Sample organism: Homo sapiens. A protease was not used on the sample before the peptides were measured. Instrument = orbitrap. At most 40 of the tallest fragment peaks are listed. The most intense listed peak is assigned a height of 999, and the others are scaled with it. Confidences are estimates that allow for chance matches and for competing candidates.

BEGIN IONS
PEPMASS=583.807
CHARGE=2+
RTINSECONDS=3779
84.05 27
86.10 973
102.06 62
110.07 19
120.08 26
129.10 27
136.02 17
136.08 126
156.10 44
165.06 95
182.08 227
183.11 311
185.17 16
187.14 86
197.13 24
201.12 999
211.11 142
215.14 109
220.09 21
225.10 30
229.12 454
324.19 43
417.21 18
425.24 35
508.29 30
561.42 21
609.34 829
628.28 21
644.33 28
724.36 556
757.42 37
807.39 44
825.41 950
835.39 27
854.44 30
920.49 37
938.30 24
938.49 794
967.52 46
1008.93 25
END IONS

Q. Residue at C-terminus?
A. Tyrosine [Y].

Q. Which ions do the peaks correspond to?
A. 182.08: y1 +Y, 508.29: y4 +RGL, 609.34: y5 +T, 724.36: y6 +D, 825.41: y7 +T, 938.49: y8 +L, 229.12: b2 +EV, 807.39: y7-H2O, 920.49: y8-H2O, 211.11: b2-H2O, 324.19: b3-H2O, 425.24: b4-H2O, 854.44: b8-H2O, 967.52: b9-H2O, 102.06: a1, 201.12: a2, 187.14: internal LT-CO, 197.13: internal LT-H2O, 215.14: internal LT, 84.05: E-H2O immonium, 86.10: L/I immonium, 136.08: Y immonium

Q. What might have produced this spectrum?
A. EVLTDTRGLY 0.99

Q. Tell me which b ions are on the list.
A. b2.

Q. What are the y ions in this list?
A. y1, y4, y5, y6, y7 and y8.

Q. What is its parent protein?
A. Proline-rich protein 7 (PRR7, Q8TB68), residues 168 to 177.

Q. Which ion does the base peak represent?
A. You are looking at a2 at m/z 201.12, which corresponds to the first 2 residues (EV), charge 1+, minus CO.